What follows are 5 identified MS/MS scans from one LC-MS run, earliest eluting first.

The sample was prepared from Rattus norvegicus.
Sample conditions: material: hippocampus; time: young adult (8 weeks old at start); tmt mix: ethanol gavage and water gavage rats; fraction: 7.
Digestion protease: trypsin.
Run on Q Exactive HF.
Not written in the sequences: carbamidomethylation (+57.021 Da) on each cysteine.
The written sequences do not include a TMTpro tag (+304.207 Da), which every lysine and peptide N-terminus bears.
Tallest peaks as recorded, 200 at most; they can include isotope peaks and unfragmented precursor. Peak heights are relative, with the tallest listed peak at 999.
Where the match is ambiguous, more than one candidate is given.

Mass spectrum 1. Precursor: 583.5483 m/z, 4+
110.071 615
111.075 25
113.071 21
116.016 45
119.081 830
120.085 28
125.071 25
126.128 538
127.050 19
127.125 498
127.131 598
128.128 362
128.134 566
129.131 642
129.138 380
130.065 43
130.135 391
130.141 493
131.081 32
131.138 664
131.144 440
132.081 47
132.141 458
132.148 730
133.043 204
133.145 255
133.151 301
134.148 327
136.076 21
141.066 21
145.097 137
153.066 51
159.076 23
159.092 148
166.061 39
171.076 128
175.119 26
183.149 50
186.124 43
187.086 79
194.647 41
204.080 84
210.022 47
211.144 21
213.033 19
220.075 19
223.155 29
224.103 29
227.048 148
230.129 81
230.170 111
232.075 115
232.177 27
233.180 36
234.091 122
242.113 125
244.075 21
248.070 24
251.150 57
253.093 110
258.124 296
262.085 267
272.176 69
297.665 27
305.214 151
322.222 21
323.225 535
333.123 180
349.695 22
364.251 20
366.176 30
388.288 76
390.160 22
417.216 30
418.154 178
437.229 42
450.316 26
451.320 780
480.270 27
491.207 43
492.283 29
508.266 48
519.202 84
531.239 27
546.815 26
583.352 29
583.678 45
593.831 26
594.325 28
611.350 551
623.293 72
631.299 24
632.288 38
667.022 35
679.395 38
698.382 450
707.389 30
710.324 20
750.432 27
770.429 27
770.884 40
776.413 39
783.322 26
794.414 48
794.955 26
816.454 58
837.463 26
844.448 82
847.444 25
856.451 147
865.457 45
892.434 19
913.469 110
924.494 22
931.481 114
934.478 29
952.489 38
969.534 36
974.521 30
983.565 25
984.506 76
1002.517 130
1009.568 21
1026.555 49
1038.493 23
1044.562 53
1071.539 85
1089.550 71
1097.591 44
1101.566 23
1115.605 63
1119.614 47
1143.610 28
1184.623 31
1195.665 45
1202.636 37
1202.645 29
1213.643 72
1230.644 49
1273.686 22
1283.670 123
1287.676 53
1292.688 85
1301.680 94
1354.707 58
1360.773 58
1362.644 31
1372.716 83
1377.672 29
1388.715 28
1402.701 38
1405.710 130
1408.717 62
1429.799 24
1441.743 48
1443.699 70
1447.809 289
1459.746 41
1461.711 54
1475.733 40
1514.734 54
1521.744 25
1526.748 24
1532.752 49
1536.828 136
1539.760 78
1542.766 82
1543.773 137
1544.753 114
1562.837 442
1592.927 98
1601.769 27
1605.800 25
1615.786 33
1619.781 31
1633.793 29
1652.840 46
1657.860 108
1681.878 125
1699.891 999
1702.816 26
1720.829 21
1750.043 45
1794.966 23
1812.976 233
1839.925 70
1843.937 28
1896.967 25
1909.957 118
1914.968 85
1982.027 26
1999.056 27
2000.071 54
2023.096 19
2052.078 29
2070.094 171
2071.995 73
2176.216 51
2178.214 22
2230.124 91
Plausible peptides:
* TCAWIHDSSLSASCK (0.90)
Mods: only the fixed ones | Theoretical neutral mass: 2330.1644 Da | Neutral mass: 2330.164 Da
Peak annotations: y1 451.320, reporter ion 132.148, reporter ion 131.138, reporter ion 129.131, imm(H) 110.071, reporter ion 127.131, reporter ion 128.134, y2 611.350, reporter ion 126.128, reporter ion 127.125, reporter ion 130.141, reporter ion 132.141, y3 698.382, reporter ion 131.144, reporter ion 130.135, reporter ion 129.138, reporter ion 128.128, reporter ion 134.148, reporter ion 133.151, reporter ion 133.145, imm(C(cam)) 133.043, internal-CAW 418.154, whole tag 305.214, imm(W) 159.092, y5 856.451, b11-H2O 1544.753, internal-AWIH 508.266, internal-WIH 437.229, b10 1475.733, y6 969.534, b12-H2O 1615.786, b9 1362.644, internal-IHD 366.176, b12 1633.793, y10-H2O 1377.672, y8 1143.610, y2-NH3 594.325, y2-NH3^2 297.665, internal-CAWI 531.239, b13-H2O 1702.816, imm(H) iso1 111.075, a12 1605.800, y3^2 349.695, b13 1720.829

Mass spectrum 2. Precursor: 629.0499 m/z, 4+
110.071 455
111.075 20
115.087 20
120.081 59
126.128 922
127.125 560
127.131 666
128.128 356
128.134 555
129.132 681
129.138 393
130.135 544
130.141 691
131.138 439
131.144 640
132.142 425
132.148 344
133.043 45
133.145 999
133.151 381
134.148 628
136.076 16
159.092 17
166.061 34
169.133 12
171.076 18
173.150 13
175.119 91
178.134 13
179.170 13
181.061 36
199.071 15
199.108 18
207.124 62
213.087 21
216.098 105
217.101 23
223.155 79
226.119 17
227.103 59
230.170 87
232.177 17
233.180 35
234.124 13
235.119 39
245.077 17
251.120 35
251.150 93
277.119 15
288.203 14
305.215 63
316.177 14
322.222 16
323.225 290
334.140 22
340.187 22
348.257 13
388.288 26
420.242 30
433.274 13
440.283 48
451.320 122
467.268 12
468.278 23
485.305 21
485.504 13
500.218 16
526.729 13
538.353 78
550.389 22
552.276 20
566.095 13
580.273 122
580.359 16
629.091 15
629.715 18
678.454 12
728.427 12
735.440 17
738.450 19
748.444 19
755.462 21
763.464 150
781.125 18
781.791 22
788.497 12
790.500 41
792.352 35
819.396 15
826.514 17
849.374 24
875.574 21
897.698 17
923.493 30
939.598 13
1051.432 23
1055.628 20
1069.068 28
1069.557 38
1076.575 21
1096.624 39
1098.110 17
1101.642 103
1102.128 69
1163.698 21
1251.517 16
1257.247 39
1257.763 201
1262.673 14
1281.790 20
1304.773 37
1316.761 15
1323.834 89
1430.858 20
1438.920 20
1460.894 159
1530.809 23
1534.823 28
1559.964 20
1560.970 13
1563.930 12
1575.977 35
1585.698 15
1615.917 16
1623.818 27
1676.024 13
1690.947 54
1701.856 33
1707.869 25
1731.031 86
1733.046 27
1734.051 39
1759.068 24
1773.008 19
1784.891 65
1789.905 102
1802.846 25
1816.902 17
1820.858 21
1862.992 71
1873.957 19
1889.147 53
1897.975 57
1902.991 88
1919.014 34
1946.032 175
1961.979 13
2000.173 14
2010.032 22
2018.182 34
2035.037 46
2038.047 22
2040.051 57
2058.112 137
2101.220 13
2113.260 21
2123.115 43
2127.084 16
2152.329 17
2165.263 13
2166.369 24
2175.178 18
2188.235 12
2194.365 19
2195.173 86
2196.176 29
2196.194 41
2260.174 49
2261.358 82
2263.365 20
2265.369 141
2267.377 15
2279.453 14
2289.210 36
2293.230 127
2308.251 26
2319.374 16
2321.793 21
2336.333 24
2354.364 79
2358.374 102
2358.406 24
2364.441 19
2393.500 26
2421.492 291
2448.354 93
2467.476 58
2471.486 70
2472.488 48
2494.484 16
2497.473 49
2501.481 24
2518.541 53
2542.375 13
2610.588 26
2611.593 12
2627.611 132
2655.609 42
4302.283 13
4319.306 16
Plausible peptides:
* DCPDGSDEAPEICPQSK (0.90)
Mods: only the fixed ones | Theoretical neutral mass: 2512.1707 Da | Neutral mass: 2512.170 Da
Peak annotations: reporter ion 133.145, reporter ion 126.128, reporter ion 130.141, reporter ion 129.132, reporter ion 127.131, reporter ion 131.144, reporter ion 134.148, reporter ion 127.125, reporter ion 128.134, reporter ion 130.135, reporter ion 131.138, reporter ion 132.142, reporter ion 129.138, reporter ion 133.151, reporter ion 128.128, reporter ion 132.148, y4 763.464, y1 451.320, b2 580.273, y2 538.353, whole tag 305.215, imm(C(cam)) 133.043, b4 792.352, y5 923.493, b1 420.242, b5 849.374, b7 1051.432, a2 552.276, b9 1251.517, y8 1262.673

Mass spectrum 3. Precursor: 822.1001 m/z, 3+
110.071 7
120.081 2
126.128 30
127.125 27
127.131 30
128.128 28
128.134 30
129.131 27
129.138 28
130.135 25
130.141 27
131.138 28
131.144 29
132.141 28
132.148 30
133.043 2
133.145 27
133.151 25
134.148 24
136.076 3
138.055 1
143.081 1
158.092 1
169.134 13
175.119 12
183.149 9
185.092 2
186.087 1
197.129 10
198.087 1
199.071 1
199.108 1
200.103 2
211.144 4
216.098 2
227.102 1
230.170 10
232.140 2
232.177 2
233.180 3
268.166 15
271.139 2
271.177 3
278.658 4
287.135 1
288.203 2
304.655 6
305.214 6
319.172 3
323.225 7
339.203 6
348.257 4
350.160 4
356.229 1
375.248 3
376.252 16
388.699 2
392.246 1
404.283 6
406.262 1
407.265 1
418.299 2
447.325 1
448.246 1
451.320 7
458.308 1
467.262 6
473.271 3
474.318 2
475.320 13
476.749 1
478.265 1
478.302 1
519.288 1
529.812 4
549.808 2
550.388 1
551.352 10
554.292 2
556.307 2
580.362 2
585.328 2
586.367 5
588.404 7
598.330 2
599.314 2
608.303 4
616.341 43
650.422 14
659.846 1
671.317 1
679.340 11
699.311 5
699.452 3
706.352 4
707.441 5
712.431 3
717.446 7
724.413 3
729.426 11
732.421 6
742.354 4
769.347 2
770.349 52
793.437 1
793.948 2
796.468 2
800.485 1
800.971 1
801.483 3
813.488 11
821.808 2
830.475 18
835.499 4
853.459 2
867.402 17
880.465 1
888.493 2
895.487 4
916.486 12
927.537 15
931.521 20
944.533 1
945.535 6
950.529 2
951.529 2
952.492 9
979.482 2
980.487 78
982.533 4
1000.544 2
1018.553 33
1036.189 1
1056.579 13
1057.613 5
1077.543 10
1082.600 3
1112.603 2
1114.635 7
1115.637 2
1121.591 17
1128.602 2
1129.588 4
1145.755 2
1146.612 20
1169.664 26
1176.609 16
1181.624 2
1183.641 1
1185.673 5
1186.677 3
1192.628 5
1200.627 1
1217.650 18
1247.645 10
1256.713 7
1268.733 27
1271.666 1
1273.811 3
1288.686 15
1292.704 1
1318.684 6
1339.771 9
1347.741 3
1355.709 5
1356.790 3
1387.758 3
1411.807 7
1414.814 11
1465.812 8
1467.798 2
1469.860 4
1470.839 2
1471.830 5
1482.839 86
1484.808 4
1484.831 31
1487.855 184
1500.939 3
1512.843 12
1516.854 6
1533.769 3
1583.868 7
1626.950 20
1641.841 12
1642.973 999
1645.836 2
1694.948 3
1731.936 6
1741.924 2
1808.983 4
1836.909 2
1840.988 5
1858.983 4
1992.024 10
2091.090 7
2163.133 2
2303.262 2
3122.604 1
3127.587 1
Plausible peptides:
* SM[Oxidation]CAPLPVAAQSTTLPSLSGR (0.99)
Mods: oxidation on M2 | Theoretical neutral mass: 2463.2786 Da | Neutral mass: 2463.278 Da
Peak annotations: b6 980.487, b4 770.349, y6 616.341, y10 1018.553, reporter ion 126.128, reporter ion 127.131, reporter ion 128.134, reporter ion 132.148, reporter ion 131.144, reporter ion 128.128, reporter ion 129.138, reporter ion 131.138, reporter ion 132.141, reporter ion 130.141, reporter ion 127.125, reporter ion 129.131, reporter ion 133.145, reporter ion 130.135, reporter ion 133.151, reporter ion 134.148, y9 931.521, y11 1146.612, y8 830.475, y12 1217.650, b5 867.402, b8 1176.609, y13 1288.686, internal-PVA 268.166, y1 175.119, b6-CH4SO 916.486, y7 729.426, b7 1077.543, b9 1247.645, a6 952.492, internal-PVAA 339.203, internal-PVAAQ 467.262, whole tag 305.214, b10 1318.684, b3 699.311, b4-CH4SO 706.352, y15 1484.808, y11-NH3 1129.588, a4 742.354, y3 319.172, y14 1387.758, b12 1533.769, y17 1694.948, y6-NH3 599.314, y11-H2O 1128.602, b8-CH4SO 1112.603, y2 232.140, imm(C(cam)) 133.043, y6-H2O 598.330, y10-H2O 1000.544, internal-PVAAQS 554.292, internal-AAQ 271.139, internal-PLPV 407.265, internal-PLPVA 478.302, b9-CH4SO 1183.641, y13-NH3 1271.666, internal-AQS 287.135, a3 671.317, y5 519.288, y12-NH3 1200.627, b1 392.246, y1-NH3 158.092
Further peaks fit a co-eluting peptide: AVLENNLGAAVLR/2 at m/z 822.49, with y2 288.203, y4 458.308, b2 475.320, y6 586.367, b3 588.404, y7 699.452, b4 717.446, y9 927.537, b6 945.535, y10 1056.579, b8 1115.637, y11 1169.664, b9 1186.677, y12 1268.733, b12 1469.860

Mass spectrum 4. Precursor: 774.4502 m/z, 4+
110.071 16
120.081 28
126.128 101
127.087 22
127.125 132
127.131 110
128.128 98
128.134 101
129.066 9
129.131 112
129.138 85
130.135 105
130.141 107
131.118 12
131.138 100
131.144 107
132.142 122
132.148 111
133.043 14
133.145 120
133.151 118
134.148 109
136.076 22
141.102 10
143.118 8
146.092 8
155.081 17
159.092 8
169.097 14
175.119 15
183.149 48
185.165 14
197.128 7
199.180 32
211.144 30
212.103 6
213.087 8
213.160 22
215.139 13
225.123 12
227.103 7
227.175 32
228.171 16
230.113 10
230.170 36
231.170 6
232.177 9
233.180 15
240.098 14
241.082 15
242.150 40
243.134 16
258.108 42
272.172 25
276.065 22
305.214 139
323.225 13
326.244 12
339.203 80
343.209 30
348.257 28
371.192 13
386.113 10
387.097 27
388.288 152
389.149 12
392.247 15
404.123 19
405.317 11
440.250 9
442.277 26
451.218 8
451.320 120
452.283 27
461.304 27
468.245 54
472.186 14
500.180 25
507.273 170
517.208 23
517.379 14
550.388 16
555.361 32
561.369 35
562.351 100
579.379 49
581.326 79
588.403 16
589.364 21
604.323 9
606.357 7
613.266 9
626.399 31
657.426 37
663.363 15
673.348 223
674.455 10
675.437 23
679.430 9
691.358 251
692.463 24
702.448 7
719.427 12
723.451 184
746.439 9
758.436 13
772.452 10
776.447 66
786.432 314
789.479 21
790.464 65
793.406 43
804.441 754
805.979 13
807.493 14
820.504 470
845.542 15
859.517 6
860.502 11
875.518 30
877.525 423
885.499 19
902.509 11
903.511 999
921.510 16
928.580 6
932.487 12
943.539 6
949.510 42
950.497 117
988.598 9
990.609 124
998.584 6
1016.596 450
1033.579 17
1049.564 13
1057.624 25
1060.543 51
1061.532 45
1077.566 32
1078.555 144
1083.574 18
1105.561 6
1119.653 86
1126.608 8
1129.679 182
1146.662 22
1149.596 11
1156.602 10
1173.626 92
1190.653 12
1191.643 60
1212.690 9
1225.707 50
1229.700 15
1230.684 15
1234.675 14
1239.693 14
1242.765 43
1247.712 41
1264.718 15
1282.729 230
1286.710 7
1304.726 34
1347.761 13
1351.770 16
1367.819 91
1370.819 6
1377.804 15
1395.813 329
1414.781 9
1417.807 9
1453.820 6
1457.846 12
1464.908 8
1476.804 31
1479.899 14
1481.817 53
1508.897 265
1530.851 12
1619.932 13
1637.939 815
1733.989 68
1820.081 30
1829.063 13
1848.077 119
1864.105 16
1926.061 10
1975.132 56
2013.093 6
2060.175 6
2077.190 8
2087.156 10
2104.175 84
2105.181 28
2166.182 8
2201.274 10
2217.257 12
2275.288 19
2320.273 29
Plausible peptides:
* FEPDKGILEPLQELGPPALVAPR (0.99)
Mods: only the fixed ones | Theoretical neutral mass: 3093.7724 Da | Neutral mass: 3093.772 Da
Peak annotations: b9 1637.939, y8 820.504, y9 877.525, b7 1395.813, b8 1508.897, b6 1282.729, y7 723.451, whole tag 305.214, reporter ion 127.125, y10 990.609, reporter ion 132.142, reporter ion 133.145, b11 1848.077, reporter ion 133.151, reporter ion 129.131, reporter ion 132.148, reporter ion 127.131, reporter ion 134.148, reporter ion 130.141, reporter ion 131.144, reporter ion 130.135, reporter ion 126.128, reporter ion 128.134, reporter ion 131.138, reporter ion 128.128, a7 1367.819, y11 1119.653, reporter ion 129.138, internal-PLQ 339.203, b2 581.326, internal-EPLQ 468.245, b5 1225.707, b4 793.406, y12 1247.712, y5 555.361, y6 626.399, a11 1820.081, y3 343.209, imm(F) 120.081, b1 452.283, y4 442.277, y2 272.172, b15 2275.288, b7-H2O 1377.804, b6-H2O 1264.718, y1 175.119, y12-NH3 1230.684, y12-H2O 1229.700, b9-H2O 1619.932, internal-LQE 371.192, y14 1457.846, y9-NH3 860.502, b13-H2O 2087.156, b8-NH3^2 746.439, internal-PDKGIL 928.580

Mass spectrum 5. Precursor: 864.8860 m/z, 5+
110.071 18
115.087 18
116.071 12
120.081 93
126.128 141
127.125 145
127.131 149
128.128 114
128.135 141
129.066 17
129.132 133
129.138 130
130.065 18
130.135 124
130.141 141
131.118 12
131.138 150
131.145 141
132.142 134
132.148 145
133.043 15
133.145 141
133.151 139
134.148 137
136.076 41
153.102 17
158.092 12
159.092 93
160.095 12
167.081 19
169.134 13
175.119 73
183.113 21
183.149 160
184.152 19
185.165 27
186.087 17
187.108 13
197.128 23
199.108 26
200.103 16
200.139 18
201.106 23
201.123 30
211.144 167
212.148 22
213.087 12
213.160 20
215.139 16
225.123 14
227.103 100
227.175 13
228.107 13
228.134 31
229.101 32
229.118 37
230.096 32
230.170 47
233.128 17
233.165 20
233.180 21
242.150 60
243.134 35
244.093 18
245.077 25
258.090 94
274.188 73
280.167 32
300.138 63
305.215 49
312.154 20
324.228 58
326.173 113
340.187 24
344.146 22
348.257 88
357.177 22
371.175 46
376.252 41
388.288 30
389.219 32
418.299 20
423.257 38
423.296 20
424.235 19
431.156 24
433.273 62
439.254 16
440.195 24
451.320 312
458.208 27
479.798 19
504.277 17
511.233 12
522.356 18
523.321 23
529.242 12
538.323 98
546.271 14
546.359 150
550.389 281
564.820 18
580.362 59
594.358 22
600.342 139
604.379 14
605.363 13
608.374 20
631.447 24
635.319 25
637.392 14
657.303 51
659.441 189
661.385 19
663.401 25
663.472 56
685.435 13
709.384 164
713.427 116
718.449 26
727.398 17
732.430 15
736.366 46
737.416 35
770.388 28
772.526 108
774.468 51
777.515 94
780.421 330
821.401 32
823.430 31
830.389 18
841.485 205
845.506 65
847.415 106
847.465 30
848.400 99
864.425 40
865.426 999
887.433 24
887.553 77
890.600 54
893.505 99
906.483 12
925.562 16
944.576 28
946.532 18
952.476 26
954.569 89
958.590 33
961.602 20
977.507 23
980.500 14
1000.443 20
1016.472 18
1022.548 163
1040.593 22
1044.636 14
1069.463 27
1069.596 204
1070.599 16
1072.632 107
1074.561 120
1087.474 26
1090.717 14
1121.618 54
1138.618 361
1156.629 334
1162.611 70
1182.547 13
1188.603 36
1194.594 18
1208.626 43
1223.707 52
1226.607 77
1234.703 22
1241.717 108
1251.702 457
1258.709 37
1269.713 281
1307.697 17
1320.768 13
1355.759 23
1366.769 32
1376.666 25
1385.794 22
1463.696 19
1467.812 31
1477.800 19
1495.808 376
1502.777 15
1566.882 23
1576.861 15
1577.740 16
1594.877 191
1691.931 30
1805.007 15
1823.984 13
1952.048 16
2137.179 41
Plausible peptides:
* ASHIQLDSLPEVPLLVDVPCLSAQLDDSILNIVK (0.99)
Mods: only the fixed ones | Theoretical neutral mass: 4319.3948 Da | Neutral mass: 4319.394 Da
Peak annotations: b9-H2O 1251.702, b11 1495.808, b8-H2O 1138.618, b8 1156.629, y1 451.320, y2 550.389, b9 1269.713, b5 841.485, b7 1069.596, b12 1594.877, internal-LP 211.144, internal-LP-CO 183.149, reporter ion 131.138, reporter ion 127.131, reporter ion 132.148, reporter ion 127.125, reporter ion 128.135, reporter ion 133.145, reporter ion 126.128, reporter ion 130.141, reporter ion 131.145, b3 600.342, reporter ion 133.151, reporter ion 134.148, reporter ion 132.142, reporter ion 129.132, reporter ion 129.138, reporter ion 130.135, b4 713.427, reporter ion 128.128, internal-PEV 326.173, a9 1241.717, internal-PE 227.103, internal-PLLVD 538.323, internal-PC 258.090, y4 777.515, b6 954.569, a1 348.257, internal-IQ 242.150, internal-PLL 324.228, y3 663.472, y5 890.600, internal-PCLSAQ 657.303, whole tag 305.215, internal-PCL 371.175, b1 376.252, internal-LD 229.118, y20^2 1258.709, internal-PC-CO 230.096, b10 1366.769, a11 1467.812, internal-LN 228.134, internal-SL 201.123, b13 1691.931, internal-PCLS 458.208, internal-LV-CO 185.165, internal-PE-CO 199.108, internal-LPE 340.187, internal-VP 197.128, a12 1566.882, internal-LDD 344.146, internal-QLD 357.177, internal-LP iso1 212.148, internal-SL-H2O 183.113, internal-DVP 312.154, internal-VPLL 423.296, internal-LV 213.160, internal-LP-CO iso1 184.152, internal-LN-CO 200.139, imm(H) 110.071, b7 iso1 1070.599, internal-LPEV 439.254, internal-AQ 200.103, b12-H2O 1576.861, imm(C(cam)) 133.043, b14 1805.007, y7 1090.717, internal-PLLVDV 637.392, internal-LL 227.175, internal-PE iso1 228.107, internal-VP-CO 169.134, a4 685.435, y9 1320.768, internal-PCLSA 529.242